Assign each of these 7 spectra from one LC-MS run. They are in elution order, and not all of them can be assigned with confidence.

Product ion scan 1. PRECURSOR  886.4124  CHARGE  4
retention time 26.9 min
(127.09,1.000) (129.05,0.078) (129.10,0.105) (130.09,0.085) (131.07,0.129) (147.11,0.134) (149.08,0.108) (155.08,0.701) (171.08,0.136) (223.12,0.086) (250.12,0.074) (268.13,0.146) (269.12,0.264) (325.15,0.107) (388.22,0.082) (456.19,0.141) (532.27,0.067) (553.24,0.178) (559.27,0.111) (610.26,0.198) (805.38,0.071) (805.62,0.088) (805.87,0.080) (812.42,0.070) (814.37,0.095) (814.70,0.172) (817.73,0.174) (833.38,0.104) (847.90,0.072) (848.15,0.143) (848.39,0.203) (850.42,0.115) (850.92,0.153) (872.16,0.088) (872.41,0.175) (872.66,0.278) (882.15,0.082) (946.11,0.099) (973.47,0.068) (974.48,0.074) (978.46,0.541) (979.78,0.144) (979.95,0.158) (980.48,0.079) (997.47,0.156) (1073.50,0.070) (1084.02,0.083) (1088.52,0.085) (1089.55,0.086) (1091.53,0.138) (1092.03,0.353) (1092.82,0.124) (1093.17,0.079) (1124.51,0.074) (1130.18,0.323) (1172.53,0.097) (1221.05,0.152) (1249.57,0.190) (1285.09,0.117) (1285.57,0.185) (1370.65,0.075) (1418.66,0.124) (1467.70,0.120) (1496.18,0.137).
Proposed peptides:
#1 GPP[Oxidation]GPMGPPGLAGPP[Oxidation]GESGREGAP[Oxidation]GAEGSP[Oxidation]GRDGSP[Oxidation]GAK, probability 35%
Peak labels:
  147.11 y1
  388.22 y4
  532.27 y6
  973.47 y10
  559.27 y12 2+
  1172.53 y25 2+
  1221.05 y26 2+
  814.37 y26 3+
  1249.57 y27 2+
  833.38 y27 3+
  1285.09 y28 2+
  1418.66 y31 2+
  946.11 y31 3+
  978.46 y32 3+
  997.47 y33 3+
  1073.50 y35 3+
  1130.18 y37 3+
  847.90 y37 4+
  155.08 b2
  268.13 b3
  325.15 b4
  553.24 b6
  610.26 b7
  974.48 b11
  1285.57 b29 2+
  129.10 y1-H2O
  130.09 y1-NH3
  250.12 b3-H2O
  127.09 a2
  882.15 parent-NH3 4+
  171.08 internal P[Oxidation]G
  456.19 internal P[Oxidation]GPMG
  814.70 y26 3+ 13C
  848.15 y37 4+ 13C
  848.39 y37 4+ 13C2

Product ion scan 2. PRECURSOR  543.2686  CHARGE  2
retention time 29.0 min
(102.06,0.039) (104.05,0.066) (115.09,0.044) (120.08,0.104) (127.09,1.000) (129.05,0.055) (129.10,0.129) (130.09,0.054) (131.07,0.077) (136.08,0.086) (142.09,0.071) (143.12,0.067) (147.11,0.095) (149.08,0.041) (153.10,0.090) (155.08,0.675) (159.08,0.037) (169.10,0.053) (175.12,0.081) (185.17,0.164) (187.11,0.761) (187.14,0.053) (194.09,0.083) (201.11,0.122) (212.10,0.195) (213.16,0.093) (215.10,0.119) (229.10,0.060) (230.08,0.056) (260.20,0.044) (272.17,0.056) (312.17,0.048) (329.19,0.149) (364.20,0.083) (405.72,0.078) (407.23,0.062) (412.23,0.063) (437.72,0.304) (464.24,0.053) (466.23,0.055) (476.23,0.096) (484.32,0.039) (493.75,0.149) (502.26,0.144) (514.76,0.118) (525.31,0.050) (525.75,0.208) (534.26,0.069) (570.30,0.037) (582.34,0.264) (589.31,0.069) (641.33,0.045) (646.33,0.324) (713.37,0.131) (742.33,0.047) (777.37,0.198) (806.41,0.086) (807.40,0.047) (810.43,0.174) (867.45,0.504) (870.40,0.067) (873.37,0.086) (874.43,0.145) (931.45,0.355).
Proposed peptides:
#1 GPGPMGLM[Oxidation]GPR, probability 99%
Peak labels:
  175.12 y1
  272.17 y2
  329.19 y3
  476.23 y4
  589.31 y5
  646.33 y6
  777.37 y7
  874.43 y8
  437.72 y8 2+
  931.45 y9
  466.23 y9 2+
  514.76 y10 2+
  155.08 b2
  212.10 b3
  312.17 y3-NH3
  412.23 y4-CH4SO
  582.34 y6-CH4SO
  713.37 y7-CH4SO
  810.43 y8-CH4SO
  405.72 y8-CH4SO 2+
  867.45 y9-CH4SO
  194.09 b3-H2O
  127.09 a2
  534.26 parent-H2O 2+
  201.11 internal PM-CO
  229.10 internal PM
  104.05 imm(M)

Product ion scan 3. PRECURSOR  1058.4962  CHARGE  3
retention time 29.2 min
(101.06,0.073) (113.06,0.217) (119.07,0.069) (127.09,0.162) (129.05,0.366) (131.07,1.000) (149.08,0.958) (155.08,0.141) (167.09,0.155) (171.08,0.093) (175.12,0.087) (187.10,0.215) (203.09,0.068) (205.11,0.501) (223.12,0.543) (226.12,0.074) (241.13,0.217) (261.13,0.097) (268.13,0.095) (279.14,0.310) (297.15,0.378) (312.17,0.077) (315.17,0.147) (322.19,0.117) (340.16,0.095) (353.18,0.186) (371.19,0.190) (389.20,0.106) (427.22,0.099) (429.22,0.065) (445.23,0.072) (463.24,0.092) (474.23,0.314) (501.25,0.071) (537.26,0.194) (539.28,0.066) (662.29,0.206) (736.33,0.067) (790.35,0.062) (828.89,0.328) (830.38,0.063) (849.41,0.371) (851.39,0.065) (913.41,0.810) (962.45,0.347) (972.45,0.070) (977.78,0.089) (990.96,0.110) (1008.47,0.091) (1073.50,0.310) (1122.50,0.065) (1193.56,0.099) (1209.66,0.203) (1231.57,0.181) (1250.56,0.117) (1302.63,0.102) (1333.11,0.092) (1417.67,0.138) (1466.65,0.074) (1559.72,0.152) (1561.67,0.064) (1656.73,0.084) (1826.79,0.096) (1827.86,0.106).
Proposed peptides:
#1 GGAGPP[Oxidation]GP[Oxidation]EGGKGAAGPP[Oxidation]GP[Oxidation]P[Oxidation]GAAGTP[Oxidation]GLQGMP[Oxidation]GER, probability 35%
Peak labels:
  175.12 y1
  474.23 y4
  662.29 y6
  790.35 y7
  1073.50 y10
  537.26 y10 2+
  1231.57 y12
  1302.63 y13
  828.89 y17 2+
  962.45 y20 2+
  990.96 y21 2+
  1417.67 y31 2+
  340.16 b5
  1193.56 b15
  312.17 a5
  226.12 internal AGP
  268.13 internal GPP[Oxidation]
  297.15 internal AAGP

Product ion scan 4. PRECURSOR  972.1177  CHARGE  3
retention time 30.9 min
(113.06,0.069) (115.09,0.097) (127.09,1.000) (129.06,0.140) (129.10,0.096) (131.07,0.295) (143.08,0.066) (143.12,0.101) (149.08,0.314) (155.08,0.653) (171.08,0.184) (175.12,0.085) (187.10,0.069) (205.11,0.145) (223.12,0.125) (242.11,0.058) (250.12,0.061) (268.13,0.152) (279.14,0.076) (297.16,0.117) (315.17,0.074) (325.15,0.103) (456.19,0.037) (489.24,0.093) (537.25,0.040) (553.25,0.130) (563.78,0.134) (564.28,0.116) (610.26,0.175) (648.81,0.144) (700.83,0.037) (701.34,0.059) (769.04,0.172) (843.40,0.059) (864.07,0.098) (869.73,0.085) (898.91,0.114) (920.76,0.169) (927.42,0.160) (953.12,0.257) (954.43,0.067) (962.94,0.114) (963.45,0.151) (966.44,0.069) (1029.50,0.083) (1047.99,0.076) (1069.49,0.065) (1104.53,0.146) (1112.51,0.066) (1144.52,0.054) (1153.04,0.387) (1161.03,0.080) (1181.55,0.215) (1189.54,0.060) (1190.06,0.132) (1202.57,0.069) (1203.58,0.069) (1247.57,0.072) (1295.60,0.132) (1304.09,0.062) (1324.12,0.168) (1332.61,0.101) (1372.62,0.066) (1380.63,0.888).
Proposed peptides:
#1 GPP[Oxidation]GPMGPP[Oxidation]GLAGP[Oxidation]PGESGREGAPGAEGSP[Oxidation]GR, probability 40%
Peak labels:
  175.12 y1
  489.24 y5
  843.40 y9
  700.83 y15 2+
  898.91 y19 2+
  927.42 y20 2+
  962.94 y21 2+
  1047.99 y23 2+
  1104.53 y24 2+
  1153.04 y25 2+
  1181.55 y26 2+
  1295.60 y28 2+
  1324.12 y29 2+
  1380.63 y30 2+
  920.76 y30 3+
  155.08 b2
  268.13 b3
  325.15 b4
  553.25 b6
  610.26 b7
  954.43 y11-NH3
  1144.52 y25-NH3 2+
  250.12 b3-H2O
  963.45 b21-H2O 2+
  127.09 a2
  297.16 a4
  966.44 parent-NH3 3+
  143.08 internal P[Oxidation]G-CO
  171.08 internal P[Oxidation]G
  242.11 internal AGP[Oxidation]
  456.19 internal P[Oxidation]GPMG

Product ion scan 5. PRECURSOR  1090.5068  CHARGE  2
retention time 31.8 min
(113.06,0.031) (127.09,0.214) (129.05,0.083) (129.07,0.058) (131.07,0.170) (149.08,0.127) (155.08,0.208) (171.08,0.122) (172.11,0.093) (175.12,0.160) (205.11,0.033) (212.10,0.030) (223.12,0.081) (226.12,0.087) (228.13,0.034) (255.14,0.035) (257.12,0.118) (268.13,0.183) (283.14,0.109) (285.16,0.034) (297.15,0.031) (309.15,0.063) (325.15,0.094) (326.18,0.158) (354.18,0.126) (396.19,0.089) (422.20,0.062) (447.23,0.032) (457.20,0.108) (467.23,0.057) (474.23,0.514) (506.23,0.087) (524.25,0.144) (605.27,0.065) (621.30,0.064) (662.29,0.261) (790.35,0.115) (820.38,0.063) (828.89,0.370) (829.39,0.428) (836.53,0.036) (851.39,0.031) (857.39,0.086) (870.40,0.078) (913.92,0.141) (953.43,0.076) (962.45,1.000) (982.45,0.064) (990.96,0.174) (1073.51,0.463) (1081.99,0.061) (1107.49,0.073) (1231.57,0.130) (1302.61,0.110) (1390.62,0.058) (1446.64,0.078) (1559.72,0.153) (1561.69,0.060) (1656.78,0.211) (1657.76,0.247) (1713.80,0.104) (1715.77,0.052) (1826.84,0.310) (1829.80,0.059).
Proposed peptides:
#1 GAAGPP[Oxidation]GP[Oxidation]P[Oxidation]GAAGTP[Oxidation]GLQGMP[Oxidation]GER, probability 75%
Peak labels:
  175.12 y1
  474.23 y4
  605.27 y5
  662.29 y6
  790.35 y7
  1073.51 y10
  1231.57 y12
  1302.61 y13
  1656.78 y17
  828.89 y17 2+
  1713.80 y18
  857.39 y18 2+
  1826.84 y19
  913.92 y19 2+
  962.45 y20 2+
  990.96 y21 2+
  129.07 b2
  257.12 b4
  354.18 b5
  467.23 b6
  524.25 b7
  1107.49 b14
  457.20 y4-NH3
  820.38 y17-NH3 2+
  953.43 y20-H2O 2+
  982.45 y21-NH3 2+
  506.23 b7-H2O
  172.11 a3
  326.18 a5
  1081.99 parent-NH3 2+
  127.09 internal GP-CO
  155.08 internal GP
  171.08 internal P[Oxidation]G
  226.12 internal AGP
  268.13 internal GPP[Oxidation]
  297.15 internal AAGP
  325.15 internal GPP[Oxidation]G
  829.39 y17 2+ 13C

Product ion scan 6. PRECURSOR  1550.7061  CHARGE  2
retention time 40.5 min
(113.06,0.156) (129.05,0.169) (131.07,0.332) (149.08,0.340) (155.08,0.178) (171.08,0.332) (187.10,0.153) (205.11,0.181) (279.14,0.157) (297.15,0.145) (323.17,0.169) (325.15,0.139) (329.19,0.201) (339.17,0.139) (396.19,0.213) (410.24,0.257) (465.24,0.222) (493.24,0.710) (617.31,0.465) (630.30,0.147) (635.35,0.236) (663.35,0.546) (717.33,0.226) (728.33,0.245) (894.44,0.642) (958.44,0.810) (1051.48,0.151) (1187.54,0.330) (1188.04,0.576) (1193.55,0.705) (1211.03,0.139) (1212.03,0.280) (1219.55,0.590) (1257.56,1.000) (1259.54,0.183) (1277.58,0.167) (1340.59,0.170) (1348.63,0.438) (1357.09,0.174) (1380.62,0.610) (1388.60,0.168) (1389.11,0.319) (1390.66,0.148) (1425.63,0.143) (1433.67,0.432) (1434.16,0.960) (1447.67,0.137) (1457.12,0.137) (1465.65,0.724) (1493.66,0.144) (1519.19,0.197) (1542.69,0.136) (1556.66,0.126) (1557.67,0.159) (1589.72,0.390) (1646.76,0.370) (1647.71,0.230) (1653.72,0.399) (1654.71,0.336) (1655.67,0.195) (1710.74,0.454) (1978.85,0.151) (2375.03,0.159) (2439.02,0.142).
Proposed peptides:
#1 GLP[Oxidation]GPPGAP[Oxidation]GPQGFQGPP[Oxidation]GEP[Oxidation]GEP[Oxidation]GASGPM[Oxidation]GPR, probability 20%
#2 GLP[Oxidation]GPPGAP[Oxidation]GPQGFQGPP[Oxidation]GEP[Oxidation]GEP[Oxidation]GASGP[Oxidation]MGPR, probability 15%
The doubt is over which residue is modified.
Peak labels under the best match:
  329.19 y3
  630.30 y6
  717.33 y7
  958.44 y10
  1257.56 y13
  1556.66 y16
  1653.72 y17
  1710.74 y18
  1219.55 y25 2+
  1380.62 y29 2+
  1465.65 y31 2+
  663.35 b8
  1390.66 b15
  1447.67 b16
  894.44 y10-CH4SO
  1193.55 y13-CH4SO
  1425.63 y15-H2O
  1589.72 y17-CH4SO
  1187.54 y25-CH4SO 2+
  1211.03 y25-NH3 2+
  1457.12 y31-NH3 2+
  323.17 b4-H2O
  635.35 a8
  325.15 internal GPP[Oxidation]G
  339.17 internal PGAP[Oxidation]
  396.19 internal P[Oxidation]GPQ
  493.24 internal P[Oxidation]GPPGA
  1188.04 y25-CH4SO 2+ 13C
  1557.67 y16 13C

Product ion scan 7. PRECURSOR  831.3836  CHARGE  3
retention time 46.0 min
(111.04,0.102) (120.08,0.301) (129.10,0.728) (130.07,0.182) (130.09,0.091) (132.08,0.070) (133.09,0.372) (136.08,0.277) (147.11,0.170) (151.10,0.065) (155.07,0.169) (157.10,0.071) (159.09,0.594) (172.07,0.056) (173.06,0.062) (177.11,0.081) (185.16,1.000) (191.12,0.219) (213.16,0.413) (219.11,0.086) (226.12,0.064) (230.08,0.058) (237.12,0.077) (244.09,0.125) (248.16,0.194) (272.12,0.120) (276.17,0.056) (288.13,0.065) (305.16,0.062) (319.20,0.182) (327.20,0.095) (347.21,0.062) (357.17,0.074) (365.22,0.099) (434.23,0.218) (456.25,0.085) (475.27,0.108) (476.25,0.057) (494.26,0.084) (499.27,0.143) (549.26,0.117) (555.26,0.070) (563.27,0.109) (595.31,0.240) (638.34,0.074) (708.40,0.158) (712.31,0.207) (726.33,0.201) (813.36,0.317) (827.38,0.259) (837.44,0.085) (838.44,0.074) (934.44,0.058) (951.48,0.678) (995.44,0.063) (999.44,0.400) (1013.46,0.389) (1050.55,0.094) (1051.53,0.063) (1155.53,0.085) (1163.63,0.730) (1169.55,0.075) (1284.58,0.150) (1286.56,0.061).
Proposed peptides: unidentified

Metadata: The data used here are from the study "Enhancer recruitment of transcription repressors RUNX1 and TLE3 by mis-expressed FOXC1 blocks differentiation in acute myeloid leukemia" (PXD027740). The sample was taken from Homo sapiens. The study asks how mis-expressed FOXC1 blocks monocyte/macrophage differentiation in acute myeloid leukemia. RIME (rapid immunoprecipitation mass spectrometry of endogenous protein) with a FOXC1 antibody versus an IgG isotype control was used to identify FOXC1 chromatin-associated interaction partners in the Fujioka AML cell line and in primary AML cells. Recorded for this sample: clinical group: acute myeloid leukemia; treatment: IgG isotype control pull-down; extract: RIME immunoprecipitate. Proteolytic enzyme: trypsin. Mass spectrometer Q Exactive, fragmentation HCD.